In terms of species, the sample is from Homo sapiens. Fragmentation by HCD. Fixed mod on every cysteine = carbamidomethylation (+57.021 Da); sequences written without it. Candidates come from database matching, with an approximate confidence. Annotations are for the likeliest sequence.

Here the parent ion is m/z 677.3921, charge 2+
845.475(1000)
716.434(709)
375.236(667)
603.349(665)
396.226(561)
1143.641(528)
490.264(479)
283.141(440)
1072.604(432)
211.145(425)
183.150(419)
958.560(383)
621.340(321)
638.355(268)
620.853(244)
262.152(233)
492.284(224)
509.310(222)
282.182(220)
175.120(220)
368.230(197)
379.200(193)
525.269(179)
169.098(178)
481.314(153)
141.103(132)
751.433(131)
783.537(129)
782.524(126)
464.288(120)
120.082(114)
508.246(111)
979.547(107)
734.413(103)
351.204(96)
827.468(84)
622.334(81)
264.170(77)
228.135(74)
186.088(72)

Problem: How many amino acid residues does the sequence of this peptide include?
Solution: Residues: 12.

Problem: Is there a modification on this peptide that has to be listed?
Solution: No, nothing to report.

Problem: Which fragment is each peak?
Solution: 175.120 y1 +R, 262.152 y2 +S, 375.236 y3 +I, 490.264 y4 +D, 603.349 y5 +L, 716.434 y6 +I, 845.475 y7 +E, 958.560 y8 +L, 1072.604 y9 +N, 1143.641 y10 +A, 620.853 y11^2 +P, 211.145 b2 +LP, 282.182 b3 +A, 396.226 b4 +N, 509.310 b5 +L, 638.355 b6 +E, 751.433 b7 +I, 979.547 b9 +LD, 827.468 y7-H2O, 264.170 b3-H2O, 379.200 b4-NH3, 492.284 b5-NH3, 734.413 b7-NH3, 183.150 a2, 368.230 a4, 481.314 a5, 141.103 internal-PA-CO, 169.098 internal-PA, 186.088 internal-AN, 228.135 internal-NL, 283.141 internal-PAN, 525.269 internal-PANLE

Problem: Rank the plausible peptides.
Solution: LPANLEILDISR (0.99)

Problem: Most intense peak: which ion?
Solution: m/z 845.475 corresponds to y7, i.e. the last 7 residues (EILDISR), charge 1+.

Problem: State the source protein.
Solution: Toll-like receptor 5 (TLR5, O60602), residues 546 to 557.